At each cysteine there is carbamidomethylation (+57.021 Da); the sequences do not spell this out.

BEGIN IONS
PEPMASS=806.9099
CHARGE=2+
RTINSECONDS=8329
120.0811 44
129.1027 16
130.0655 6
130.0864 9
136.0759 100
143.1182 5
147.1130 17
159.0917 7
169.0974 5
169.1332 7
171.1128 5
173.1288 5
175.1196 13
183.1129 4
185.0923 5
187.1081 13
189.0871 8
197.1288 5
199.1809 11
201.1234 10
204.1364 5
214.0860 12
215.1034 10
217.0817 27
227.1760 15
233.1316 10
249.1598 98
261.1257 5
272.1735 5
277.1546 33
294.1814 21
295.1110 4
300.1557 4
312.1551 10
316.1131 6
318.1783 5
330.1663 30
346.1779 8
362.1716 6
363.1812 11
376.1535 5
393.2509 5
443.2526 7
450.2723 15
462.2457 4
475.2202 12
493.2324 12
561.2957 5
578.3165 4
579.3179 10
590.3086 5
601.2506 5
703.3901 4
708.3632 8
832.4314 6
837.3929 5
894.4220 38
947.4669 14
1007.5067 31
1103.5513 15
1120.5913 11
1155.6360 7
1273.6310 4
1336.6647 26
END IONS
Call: YISEILGEEEGVFK (99%)
Molecular formula: C74H113N15O25 | Calculated monoisotopic mass: 1611.8032 Da | Intensity explained: 76% | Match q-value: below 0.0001 | Source protein: Phosphotransferase (hxk-3, Q9N4A5) | Location: 327-340 | Taxon: Caenorhabditis elegans
Labelled peaks: 120.0811 immonium F | 129.1027 y1-18 | 130.0864 y1-17 | 136.0759 immonium Y | 143.1182 int(LG-28) | 147.1130 y1 | 171.1128 int(LG) | 173.1288 int(IS-28) | 183.1129 int(IS-18) | 189.0871 int(SE-28) | 199.1809 int(IL-28) | 201.1234 int(IS) | 217.0817 int(SE) | 227.1760 int(IL) | 249.1598 a2 | 277.1546 b2 | 294.1814 y2 | 300.1557 int(LGE) | 312.1551 int(ISE-18) | 316.1131 int(GEE) | 330.1663 int(ISE) | 346.1779 b3-18 | 393.2509 y3 | 443.2526 int(ISEI) | 450.2723 y4 | 475.2202 b4-18 | 493.2324 b4 | 579.3179 y5 | 708.3632 y6 | 837.3929 y7 | 894.4220 y8 | 1007.5067 y9 | 1120.5913 y10 | 1336.6647 y12

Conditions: The study covers Caenorhabditis elegans and Homo sapiens. The sample was digested using trypsin. Run on Q Exactive HF, fragmented with HCD.